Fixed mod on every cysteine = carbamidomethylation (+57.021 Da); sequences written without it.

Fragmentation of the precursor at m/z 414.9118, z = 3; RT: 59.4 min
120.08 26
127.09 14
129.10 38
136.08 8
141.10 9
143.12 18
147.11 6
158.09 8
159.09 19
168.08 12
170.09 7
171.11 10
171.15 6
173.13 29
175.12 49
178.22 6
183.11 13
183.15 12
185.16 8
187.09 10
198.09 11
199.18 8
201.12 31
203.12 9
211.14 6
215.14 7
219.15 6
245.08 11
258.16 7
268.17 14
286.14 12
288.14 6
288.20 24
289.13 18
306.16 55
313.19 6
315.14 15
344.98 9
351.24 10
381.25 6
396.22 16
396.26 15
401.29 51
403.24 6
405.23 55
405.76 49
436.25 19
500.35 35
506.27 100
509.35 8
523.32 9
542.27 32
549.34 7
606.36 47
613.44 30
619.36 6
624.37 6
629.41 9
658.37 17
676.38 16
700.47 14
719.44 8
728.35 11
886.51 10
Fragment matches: 506.27 -> y4 | 306.16 -> y2 | 405.23 -> y3 | 175.12 -> y1 | 606.36 -> b6-H2O | 201.12 -> a2 | 436.25 -> b4-H2O | 289.13 -> y2-NH3 | 143.12 -> int. LG-CO | 658.37 -> y6-H2O | 676.38 -> y6 | 396.26 -> int. KPLG | 268.17 -> int. PLG | 183.15 -> int. PL-CO | 886.51 -> y8 | 171.11 -> int. LG | 203.12 -> y3 2+ | 719.44 -> b7-H2O | 158.09 -> y1-NH3 | 549.34 -> b5-H2O | 215.14 -> int. LT | 619.36 -> y5 | 624.37 -> b6 | 211.14 -> int. PL | 381.25 -> int. PLGL
Shortlist: {"EVKPLGLTVMR": 0.99}
Modified residues: none
Formula: C55H99N15O15S
Error: -2.4 ppm
Explained intensity: 48%
Cleavages seen: 7 of 10
Source protein: Phytanoyl-CoA dioxygenase, peroxisomal (PHYH, O14832)
Taxon: Homo sapiens
Order not fixed by the main ion series: E1-K3, P4-L5

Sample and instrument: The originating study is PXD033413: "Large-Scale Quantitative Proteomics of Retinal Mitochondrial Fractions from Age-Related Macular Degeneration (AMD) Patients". Organism: Homo sapiens. Experimental condition: material: retinal pigment epithelium, organelle-enriched fraction; clinical group: early AMD (Minnesota Grading System stage 2). Protein cleavage by trypsin. Note that the instrument was Orbitrap Fusion Lumos.